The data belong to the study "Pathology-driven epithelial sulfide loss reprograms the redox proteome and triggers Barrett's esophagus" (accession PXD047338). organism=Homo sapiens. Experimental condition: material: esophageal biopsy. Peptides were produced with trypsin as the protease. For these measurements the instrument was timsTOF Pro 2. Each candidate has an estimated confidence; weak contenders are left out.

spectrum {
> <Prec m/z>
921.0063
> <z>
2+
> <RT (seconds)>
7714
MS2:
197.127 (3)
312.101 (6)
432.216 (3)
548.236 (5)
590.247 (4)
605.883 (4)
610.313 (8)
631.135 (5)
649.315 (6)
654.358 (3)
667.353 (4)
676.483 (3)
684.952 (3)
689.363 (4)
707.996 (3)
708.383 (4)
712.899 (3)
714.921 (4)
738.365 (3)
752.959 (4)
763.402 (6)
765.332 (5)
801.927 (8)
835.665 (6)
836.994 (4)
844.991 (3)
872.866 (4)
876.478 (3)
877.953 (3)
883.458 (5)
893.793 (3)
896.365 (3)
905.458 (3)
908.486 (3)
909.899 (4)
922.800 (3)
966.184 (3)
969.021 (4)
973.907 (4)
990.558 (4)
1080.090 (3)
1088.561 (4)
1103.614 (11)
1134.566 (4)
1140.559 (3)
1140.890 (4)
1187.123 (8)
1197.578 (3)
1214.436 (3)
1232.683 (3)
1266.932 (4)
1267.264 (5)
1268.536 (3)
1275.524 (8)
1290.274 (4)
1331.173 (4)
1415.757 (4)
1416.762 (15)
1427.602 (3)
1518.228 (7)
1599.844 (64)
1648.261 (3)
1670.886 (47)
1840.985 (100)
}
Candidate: AVAPSPSGAIGGLLEQFAR - firm, 99%
Molecular formula: C82H133N23O25; Precursor mass error: +7.5 ppm; Cleavages seen: 9 of 18; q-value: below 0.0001; Measured neutral mass: 1839.998 Da; Order taken from the database: A1-V2, P4-S5, P6-S7, I10-G11, L14-R19
Identified fragments:
ion	m/z
prec	1840.985
y16	1599.844
y17	1670.886
y10	1103.614
b7	610.313
b8-H2O	649.315
y6	763.402
y14++	708.383
y14	1415.757
b8	667.353
b11	908.486
b9	738.365
y7	876.478